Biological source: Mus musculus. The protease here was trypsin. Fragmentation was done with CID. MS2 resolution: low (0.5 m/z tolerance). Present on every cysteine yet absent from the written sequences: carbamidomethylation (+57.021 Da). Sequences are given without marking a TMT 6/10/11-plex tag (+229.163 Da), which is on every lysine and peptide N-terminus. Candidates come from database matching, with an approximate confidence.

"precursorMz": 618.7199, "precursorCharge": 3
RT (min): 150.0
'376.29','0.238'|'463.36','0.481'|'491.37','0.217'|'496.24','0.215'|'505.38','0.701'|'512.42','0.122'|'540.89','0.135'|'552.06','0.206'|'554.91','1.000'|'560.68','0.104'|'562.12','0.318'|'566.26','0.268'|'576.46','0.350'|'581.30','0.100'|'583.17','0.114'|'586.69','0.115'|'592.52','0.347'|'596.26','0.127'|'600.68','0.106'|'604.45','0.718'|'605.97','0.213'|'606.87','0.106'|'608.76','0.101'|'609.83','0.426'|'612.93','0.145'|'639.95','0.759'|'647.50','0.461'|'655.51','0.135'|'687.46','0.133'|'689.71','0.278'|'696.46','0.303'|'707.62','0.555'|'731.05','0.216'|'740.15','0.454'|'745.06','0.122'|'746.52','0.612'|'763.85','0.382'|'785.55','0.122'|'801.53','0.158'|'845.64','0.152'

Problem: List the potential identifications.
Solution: LSLIESHVVALSK
Confidence in the match: 99%

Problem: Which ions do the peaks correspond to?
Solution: 376.29 (y1+), 463.36 (y2+), 576.46 (y3+), 647.50 (y4+), 746.52 (y5+), 845.64 (y6+), 785.55 (b5+), 505.38 (b7++), 554.91 (b8++), 604.45 (b9++), 639.95 (b10++), 696.46 (b11++), 740.15 (b12++), 687.46 (b11-H2O++), 731.05 (b12-H2O++), 612.93 (precursor-H2O+++)

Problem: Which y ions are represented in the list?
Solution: y1, y2, y3, y4, y5 and y6.